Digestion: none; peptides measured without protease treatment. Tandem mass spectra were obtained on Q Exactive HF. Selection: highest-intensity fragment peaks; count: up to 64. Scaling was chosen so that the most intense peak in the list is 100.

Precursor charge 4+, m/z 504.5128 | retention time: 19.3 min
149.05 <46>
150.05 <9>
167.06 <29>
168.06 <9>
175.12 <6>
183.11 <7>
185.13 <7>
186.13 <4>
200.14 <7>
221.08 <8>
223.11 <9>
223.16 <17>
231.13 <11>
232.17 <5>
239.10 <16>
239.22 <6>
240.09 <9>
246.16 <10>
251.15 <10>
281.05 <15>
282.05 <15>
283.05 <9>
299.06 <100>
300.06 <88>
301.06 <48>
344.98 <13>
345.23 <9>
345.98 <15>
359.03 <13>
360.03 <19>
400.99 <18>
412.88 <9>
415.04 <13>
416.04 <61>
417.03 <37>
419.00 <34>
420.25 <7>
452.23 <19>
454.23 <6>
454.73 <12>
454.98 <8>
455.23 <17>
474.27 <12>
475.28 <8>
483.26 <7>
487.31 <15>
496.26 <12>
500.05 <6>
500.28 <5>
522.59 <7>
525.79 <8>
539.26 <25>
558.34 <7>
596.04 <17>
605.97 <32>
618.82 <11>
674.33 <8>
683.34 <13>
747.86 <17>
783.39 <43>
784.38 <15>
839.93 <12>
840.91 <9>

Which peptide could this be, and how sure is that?
AKHIAEEADRKYEEVAR
How sure: 99%
Alternative assignments: -

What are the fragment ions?
175.12 y1
183.11 b2-NH3
200.14 b2
246.16 y2
345.23 y3
412.88 y10(3+)
454.73 y15(4+)
454.98 y15(4+) iso1
455.23 y15(4+) iso2
474.27 y4
522.59 y13(3+)
525.79 y8(2+)
605.97 y15(3+)
618.82 y10(2+)
674.33 y11-H2O(2+)
683.34 y11(2+)
747.86 y12(2+)
783.39 y13(2+)
839.93 y14(2+)